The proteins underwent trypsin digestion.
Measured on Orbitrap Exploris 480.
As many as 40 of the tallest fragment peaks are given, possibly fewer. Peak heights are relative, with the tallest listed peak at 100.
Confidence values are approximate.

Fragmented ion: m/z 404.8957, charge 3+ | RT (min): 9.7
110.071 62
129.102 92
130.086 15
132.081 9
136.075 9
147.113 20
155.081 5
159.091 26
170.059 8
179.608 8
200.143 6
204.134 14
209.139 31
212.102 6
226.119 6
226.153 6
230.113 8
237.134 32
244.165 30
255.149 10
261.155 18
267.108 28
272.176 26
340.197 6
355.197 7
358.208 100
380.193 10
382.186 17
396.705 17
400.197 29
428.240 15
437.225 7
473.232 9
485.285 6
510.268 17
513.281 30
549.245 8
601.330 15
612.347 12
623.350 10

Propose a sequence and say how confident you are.
HVYLVKDPGGK, probability 99%

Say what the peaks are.
147.113 [y(1) +K]; 204.134 [y(2) +G]; 261.155 [y(3) +G]; 358.208 [y(4) +P]; 179.608 [y(4)^2]; 473.232 [y(5) +D]; 601.330 [y(6) +K]; 237.134 [b(2) +HV]; 400.197 [b(3) +Y]; 513.281 [b(4) +L]; 612.347 [b(5) +V]; 428.240 [b(7)^2 +KD]; 129.102 [y(1)-H2O]; 130.086 [y(1)-NH3]; 340.197 [y(4)-H2O]; 382.186 [b(3)-H2O]; 209.139 [a(2)]; 485.285 [a(4)]; 155.081 [int. PG]; 212.102 [int. PGG]; 110.071 [H immonium]; 136.075 [Y immonium]

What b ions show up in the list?
b2, b3, b4, b5 and b7.

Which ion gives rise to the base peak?
Identity of m/z 358.208: y(4) - the last 4 residues (PGGK), charge 1+.

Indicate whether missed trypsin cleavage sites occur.
Yes, 1; the enzyme did not cut after K6.